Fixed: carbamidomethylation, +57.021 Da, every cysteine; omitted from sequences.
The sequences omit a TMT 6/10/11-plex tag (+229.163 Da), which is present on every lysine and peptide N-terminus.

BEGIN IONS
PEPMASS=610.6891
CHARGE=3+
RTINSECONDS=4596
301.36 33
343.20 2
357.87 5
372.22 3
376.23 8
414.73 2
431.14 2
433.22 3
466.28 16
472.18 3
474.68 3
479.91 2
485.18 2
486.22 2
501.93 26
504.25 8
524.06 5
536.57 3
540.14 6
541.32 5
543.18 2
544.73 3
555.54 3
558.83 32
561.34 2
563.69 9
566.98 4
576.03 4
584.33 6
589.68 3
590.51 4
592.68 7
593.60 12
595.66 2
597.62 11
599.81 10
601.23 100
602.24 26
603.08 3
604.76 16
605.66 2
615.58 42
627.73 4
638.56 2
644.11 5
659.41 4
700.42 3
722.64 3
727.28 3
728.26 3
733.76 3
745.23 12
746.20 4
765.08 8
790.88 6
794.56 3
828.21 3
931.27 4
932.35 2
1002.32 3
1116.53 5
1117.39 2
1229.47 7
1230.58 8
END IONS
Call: EISSVWANLPQK
Confidence in the match: almost certain, 99%
Theoretical neutral mass: 1829.0453 Da
Error: +0.1 ppm
Share of listed intensity explained: 67%
Bond coverage: 9 of 11
Protein match: Voltage-dependent N-type calcium channel subunit alpha-1B (Cacna1b, O55017)
Taxon: Mus musculus
Assignments: 301.36 = y3++, 376.23 = y1, 466.28 = b6++, 472.18 = b2, 501.93 = b7++, 504.25 = y2, 543.18 = y7++, 558.83 = b8++, 592.68 = y8++, 601.23 = y3, 602.24 = y3 M+1, 604.76 = p-H2O+++, 615.58 = b9++, 745.23 = b5, 746.20 = b5 M+1, 828.21 = y5, 931.27 = b6, 932.35 = b6 M+1, 1002.32 = b7, 1116.53 = b8, 1117.39 = b8 M+1, 1229.47 = b9

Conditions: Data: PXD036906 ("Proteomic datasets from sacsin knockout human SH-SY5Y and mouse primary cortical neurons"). The sample was prepared from Mus musculus. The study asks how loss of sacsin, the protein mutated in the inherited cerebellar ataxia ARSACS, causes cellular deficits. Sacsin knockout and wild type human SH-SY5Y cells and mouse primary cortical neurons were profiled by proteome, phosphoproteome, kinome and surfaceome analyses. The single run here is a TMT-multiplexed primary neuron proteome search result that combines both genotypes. Digestion was done with trypsin. The fragments were produced by CID. Fragment m/z values are accurate only to about 0.5.